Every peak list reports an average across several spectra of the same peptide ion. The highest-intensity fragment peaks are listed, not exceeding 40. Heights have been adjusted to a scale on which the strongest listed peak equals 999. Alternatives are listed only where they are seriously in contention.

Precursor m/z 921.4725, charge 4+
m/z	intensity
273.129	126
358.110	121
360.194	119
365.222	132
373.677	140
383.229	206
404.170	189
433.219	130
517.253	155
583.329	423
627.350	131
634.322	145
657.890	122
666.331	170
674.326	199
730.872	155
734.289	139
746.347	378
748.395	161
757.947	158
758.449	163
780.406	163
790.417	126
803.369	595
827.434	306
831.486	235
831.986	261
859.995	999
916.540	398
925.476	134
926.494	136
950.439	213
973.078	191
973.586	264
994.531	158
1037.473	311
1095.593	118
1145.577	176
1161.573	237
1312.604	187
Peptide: [+42.0106]-MSDMAKN[+0.9840]LILWLVIAVVLMSVFQSFGPSESNGR - 0.60; else other - 0.40
What each peak is:
358.110 → b3-H2O
373.677 → y7^2+
433.219 → y4
746.347 → y7
803.369 → y8
950.439 → y9
1037.473 → y10
1312.604 → y12

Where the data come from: Source species: Escherichia coli. Peptide fragmentation: HCD.